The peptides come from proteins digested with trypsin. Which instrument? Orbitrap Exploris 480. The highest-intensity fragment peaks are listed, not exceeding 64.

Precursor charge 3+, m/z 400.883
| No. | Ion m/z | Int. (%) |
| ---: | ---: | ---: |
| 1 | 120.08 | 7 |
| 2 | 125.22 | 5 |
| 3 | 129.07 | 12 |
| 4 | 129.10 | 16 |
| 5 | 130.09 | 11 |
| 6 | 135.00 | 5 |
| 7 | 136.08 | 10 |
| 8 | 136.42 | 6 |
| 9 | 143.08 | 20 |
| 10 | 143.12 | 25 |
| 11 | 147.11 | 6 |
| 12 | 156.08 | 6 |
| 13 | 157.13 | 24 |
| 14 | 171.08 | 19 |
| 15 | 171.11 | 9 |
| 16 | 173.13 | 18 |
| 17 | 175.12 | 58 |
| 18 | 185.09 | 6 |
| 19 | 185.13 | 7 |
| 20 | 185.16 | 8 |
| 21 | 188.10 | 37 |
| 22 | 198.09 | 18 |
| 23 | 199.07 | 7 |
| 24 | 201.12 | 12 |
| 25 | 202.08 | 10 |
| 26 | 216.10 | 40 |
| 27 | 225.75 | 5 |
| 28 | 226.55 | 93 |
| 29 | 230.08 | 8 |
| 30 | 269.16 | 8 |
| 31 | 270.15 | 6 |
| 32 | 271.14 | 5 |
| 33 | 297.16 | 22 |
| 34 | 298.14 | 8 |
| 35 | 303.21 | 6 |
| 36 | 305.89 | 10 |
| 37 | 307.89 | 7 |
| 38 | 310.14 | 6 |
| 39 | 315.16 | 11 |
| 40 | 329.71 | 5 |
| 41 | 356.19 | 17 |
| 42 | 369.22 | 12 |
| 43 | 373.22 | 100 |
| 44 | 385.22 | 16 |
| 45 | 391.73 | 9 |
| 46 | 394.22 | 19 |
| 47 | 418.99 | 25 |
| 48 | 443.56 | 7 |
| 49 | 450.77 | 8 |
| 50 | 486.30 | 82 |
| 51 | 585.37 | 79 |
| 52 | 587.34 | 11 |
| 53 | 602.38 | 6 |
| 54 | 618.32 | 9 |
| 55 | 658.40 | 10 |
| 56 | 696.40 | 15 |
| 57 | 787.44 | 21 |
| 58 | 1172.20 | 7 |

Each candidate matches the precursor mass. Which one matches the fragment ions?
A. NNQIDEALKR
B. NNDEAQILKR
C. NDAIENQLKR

The answer is C. Match counts for b and y ions: 2 for A, 2 for B and 8 for C.

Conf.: 0.99
Fragment ions:
mz,ion
175.12,y1
303.21,y2
658.40,y5
329.71,y5²⁺
787.44,y6
394.22,y6²⁺
450.77,y7²⁺
230.08,b2
385.22,y6-H2O²⁺
202.08,a2